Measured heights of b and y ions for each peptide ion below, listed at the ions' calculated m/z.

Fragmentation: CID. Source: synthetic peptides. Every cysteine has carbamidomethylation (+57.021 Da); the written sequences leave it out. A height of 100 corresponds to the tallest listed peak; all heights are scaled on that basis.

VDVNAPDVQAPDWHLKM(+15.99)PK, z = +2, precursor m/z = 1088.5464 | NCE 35
391.201=3 <y3>
428.214=1 <b4>
499.251=9 <b5>
519.296=3 <y4>
596.304=1 <b6>
632.380=4 <y5>
711.331=6 <b7>
733.385=13 <y12++>
769.439=7 <y6>
790.898=1 <y13++>
810.399=6 <b8>
839.424=43 <y14++>
874.943=10 <y15++>
893.450=2 <b16++>
931.965=14 <y16++>
938.458=8 <b9>
955.518=38 <y7>
966.967=5 <b17++>
981.499=100 <y17++>
1009.495=15 <b10>
1015.494=1 <b18++>
1039.012=5 <y18++>
1070.545=18 <y8>
1167.598=38 <y9>
1221.575=12 <b12>
1238.635=26 <y10>
1366.694=10 <y11>
1407.654=2 <b13>
1465.762=23 <y12>
1544.713=5 <b14>
1580.789=3 <y13>
1657.797=4 <b15>
1677.842=22 <y14>
1748.879=2 <y15>
1785.892=7 <b16>

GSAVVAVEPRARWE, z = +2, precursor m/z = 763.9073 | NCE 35
315.166=11 <b4>
334.140=2 <y2>
414.235=7 <b5>
472.241=1 <y7++>
485.272=13 <b6>
490.241=6 <y3>
521.775=4 <y8++>
557.294=9 <y9++>
561.278=16 <y4>
584.340=8 <b7>
597.341=59 <b12++>
606.828=17 <y10++>
656.362=9 <y11++>
690.381=21 <b13++>
691.881=10 <y12++>
713.383=11 <b8>
735.397=3 <y13++>
814.432=100 <y6>
943.474=8 <y7>
966.537=10 <b10>
1037.574=4 <b11>
1042.543=8 <y8>
1113.580=15 <y9>
1193.675=1 <b12>
1212.648=7 <y10>

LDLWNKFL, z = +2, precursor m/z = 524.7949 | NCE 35
229.118=11 <b2>
261.158=4 <y4++>
279.170=11 <y2>
342.202=12 <b3>
354.197=2 <y5++>
385.713=2 <b6++>
407.265=8 <y3>
410.739=20 <y6++>
459.248=100 <b7++>
468.253=20 <y7++>
642.325=5 <b5>
707.388=31 <y5>
770.420=15 <b6>
820.472=20 <y6>
917.488=59 <b7>
935.499=6 <y7>

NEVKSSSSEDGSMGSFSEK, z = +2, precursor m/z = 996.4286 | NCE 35
343.161=20 <b3>
363.187=6 <y3>
471.256=7 <b4>
510.256=10 <y4>
522.719=2 <y10++>
558.288=9 <b5>
587.240=1 <y11++>
597.288=7 <y5>
645.320=4 <b6>
654.309=17 <y6>
669.778=16 <b13++>
698.288=1 <b14++>
717.788=1 <y14++>
732.352=5 <b7>
785.350=18 <y7>
815.339=2 <b16++>
819.384=2 <b8>
825.352=46 <y16++>
858.854=1 <b17++>
872.382=8 <y8>
874.886=83 <y17++>
923.376=2 <b18++>
929.403=100 <y9>
939.407=2 <y18++>
948.427=8 <b9>
1044.430=26 <y10>
1063.454=54 <b10>
1120.475=6 <b11>
1173.473=10 <y11>
1207.507=6 <b12>
1260.505=21 <y12>
1338.548=7 <b13>
1347.537=33 <y13>
1395.569=3 <b14>
1434.569=38 <y14>
1482.601=4 <b15>
1521.601=72 <y15>
1629.670=3 <b16>
1649.696=17 <y16>
1716.702=3 <b17>
1748.764=2 <y17>
1845.744=4 <b18>

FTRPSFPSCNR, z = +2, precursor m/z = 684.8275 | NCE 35
249.123=4 <b2>
368.692=1 <b6++>
390.677=5 <y6++>
405.224=27 <b3>
449.193=2 <y3>
460.735=7 <b8++>
482.719=11 <y8++>
502.277=2 <b4>
536.225=2 <y4>
540.750=2 <b9++>
560.769=6 <y9++>
589.309=6 <b5>
611.293=6 <y10++>
633.277=26 <y5>
736.378=21 <b6>
780.346=7 <y6>
833.430=2 <b7>
867.378=5 <y7>
920.462=5 <b8>
964.431=100 <y8>
1080.493=4 <b9>
1194.536=10 <b10>
1221.579=3 <y10>

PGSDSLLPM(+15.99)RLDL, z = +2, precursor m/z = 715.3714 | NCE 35
242.114=2 <b3>
357.140=25 <b4>
444.173=2 <b5>
516.314=4 <y4>
535.769=5 <b10++>
557.257=5 <b6>
592.311=9 <b11++>
649.824=48 <b12++>
663.349=2 <y5>
670.341=32 <b7>
760.402=100 <y6>
767.393=1 <b8>
873.486=24 <y7>
914.429=1 <b9>
986.570=6 <y8>
1070.530=1 <b10>
1073.602=14 <y9>
1188.629=1 <y10>
1275.661=2 <y11>
1332.683=1 <y12>

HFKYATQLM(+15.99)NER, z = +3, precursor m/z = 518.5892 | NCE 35
175.119=15 <y1>
285.135=20 <b2>
339.666=15 <y5++>
374.692=10 <b6++>
413.230=5 <b3>
418.204=35 <y3>
438.722=20 <b7++>
454.219=10 <y7++>
495.264=25 <b8++>
565.240=70 <y4>
568.781=10 <b9++>
625.803=10 <b10++>
635.316=35 <y10++>
647.330=15 <b5>
678.324=85 <y5>
690.324=25 <b11++>
708.851=100 <y11++>
748.378=10 <b6>
806.383=20 <y6>
876.436=10 <b7>
907.430=5 <y7>

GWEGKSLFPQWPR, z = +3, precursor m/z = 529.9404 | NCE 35
175.119=1 <y1>
244.108=21 <b2>
272.172=3 <y2>
342.185=91 <y5++>
373.151=6 <b3>
379.695=1 <b7++>
415.719=20 <y6++>
430.172=3 <b4>
453.229=18 <b8++>
458.251=11 <y3>
472.261=1 <y7++>
501.756=9 <b9++>
515.777=3 <y8++>
558.267=2 <b5>
565.785=3 <b10++>
579.825=2 <y9++>
586.310=5 <y4>
608.335=47 <y10++>
645.299=3 <b6>
658.825=2 <b11++>
672.857=100 <y11++>
683.362=44 <y5>
707.351=1 <b12++>
758.383=9 <b7>
830.431=3 <y6>
905.452=31 <b8>

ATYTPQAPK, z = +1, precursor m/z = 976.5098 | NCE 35
315.203=5 <y3>
437.203=4 <b4>
443.261=1 <y4>
534.256=3 <b5>
540.314=100 <y5>
641.362=18 <y6>
662.314=5 <b6>
733.352=24 <b7>
804.425=9 <y7>
830.404=2 <b8>
905.473=2 <y8>

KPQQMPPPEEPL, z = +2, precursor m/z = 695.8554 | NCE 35
226.155=3 <b2>
229.155=31 <y2>
354.214=2 <b3>
355.686=1 <b6++>
358.197=4 <y3>
404.213=1 <b7++>
452.739=3 <b8++>
482.272=3 <b4>
517.260=2 <b9++>
581.782=21 <b10++>
584.293=6 <y5>
613.313=52 <b5>
630.308=31 <b11++>
681.345=10 <y6>
710.365=7 <b6>
778.398=54 <y7>
807.418=6 <b7>
904.471=2 <b8>
909.439=4 <y8>
1033.514=22 <b9>
1037.497=2 <y9>
1162.556=100 <b10>
1165.556=4 <y10>
1262.609=2 <y11>